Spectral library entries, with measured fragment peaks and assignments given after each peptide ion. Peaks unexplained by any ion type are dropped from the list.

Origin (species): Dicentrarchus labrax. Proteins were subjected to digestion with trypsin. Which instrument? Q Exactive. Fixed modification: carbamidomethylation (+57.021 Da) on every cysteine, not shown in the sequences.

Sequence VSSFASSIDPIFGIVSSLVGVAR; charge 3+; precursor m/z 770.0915
175.119 30 y1
187.108 19 b2
246.156 13 y2
402.245 30 y4
403.199 13 b4-H2O
501.315 38 y5
701.430 32 y7
788.462 100 y8
887.532 71 y9
894.422 25 b9
1057.637 43 y11
1204.705 32 y12
Probability: 0.99

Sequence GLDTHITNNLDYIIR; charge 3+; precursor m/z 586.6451
136.076 26 immonium Y
143.118 44 a2
158.092 4 y1-NH3
171.113 11 b2
175.119 27 y1
200.139 3 int(NL-CO)
201.124 9 int(LD-CO)
216.098 3 int(TN)
223.155 3 int(HI-CO)
228.134 3 int(NL)
229.118 5 int(LD)
239.114 6 int(TH)
249.160 5 int(YI-CO)
251.103 7 int(DY-CO)
251.150 4 int(HI)
271.176 11 y2-NH3
277.154 3 int(YI)
279.098 8 int(DY)
286.140 3 b3
288.203 16 y2
336.130 4 int(DTH-H2O)
354.141 18 int(DTH)
384.261 2 y3-NH3
392.182 3 int(LDY)
401.287 23 y3
467.225 7 int(LDTH)
496.252 6 a5
524.246 9 b5
564.351 68 y4
609.335 3 y10-NH3^2+
637.330 11 b6
661.369 3 y5-H2O
679.377 100 y5
720.370 2 b7-H2O
738.376 6 b7
785.898 2 y13-NH3^2+
792.461 13 y6
834.408 4 b8-H2O
852.421 10 b8
889.478 2 y7-NH3
906.506 3 y7
938.472 3 a9
949.439 8 b9-NH3
966.465 22 b9
1020.547 3 y8
1104.573 4 y9-NH3
1121.596 5 y9
1177.548 4 b11-NH3
1194.570 2 b11
1234.681 2 y10
Probability: 0.99